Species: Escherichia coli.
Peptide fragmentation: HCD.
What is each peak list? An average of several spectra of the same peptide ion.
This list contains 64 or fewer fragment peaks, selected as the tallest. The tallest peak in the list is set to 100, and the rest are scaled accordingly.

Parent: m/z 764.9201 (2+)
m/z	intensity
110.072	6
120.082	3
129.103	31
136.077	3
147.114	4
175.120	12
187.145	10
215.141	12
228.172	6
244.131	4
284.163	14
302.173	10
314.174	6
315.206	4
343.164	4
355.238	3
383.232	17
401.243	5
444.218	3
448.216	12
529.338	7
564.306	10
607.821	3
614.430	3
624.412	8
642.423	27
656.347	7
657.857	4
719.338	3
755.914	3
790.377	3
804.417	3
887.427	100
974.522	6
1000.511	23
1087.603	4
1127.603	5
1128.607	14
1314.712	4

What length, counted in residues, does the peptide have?
Number of residues: 15.

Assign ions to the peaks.
887.427: y9
642.423: b6
1000.511: y10
383.232: b4-H2O
284.163: b3-H2O
1128.607: y11
215.141: b2
448.216: y4
175.120: y1
302.173: b3
187.145: a2
624.412: b6-H2O
529.338: b5
228.172: int VK
401.243: b4
315.206: int SVK
343.164: int AGVD
1314.712: y13
657.857: y13++
444.218: y9++
719.338: y7
755.914: precursor-H2O++
614.430: a6
790.377: y8

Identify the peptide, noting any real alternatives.
TLSVKIPAGVDTGDR
Estimated probability: 0.99

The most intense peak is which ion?
That's y9 at m/z 887.427, in other words the last 9 residues (PAGVDTGDR), charge 1+.

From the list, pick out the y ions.
y1, y4, y7, y8, y9, y10, y11 and y13.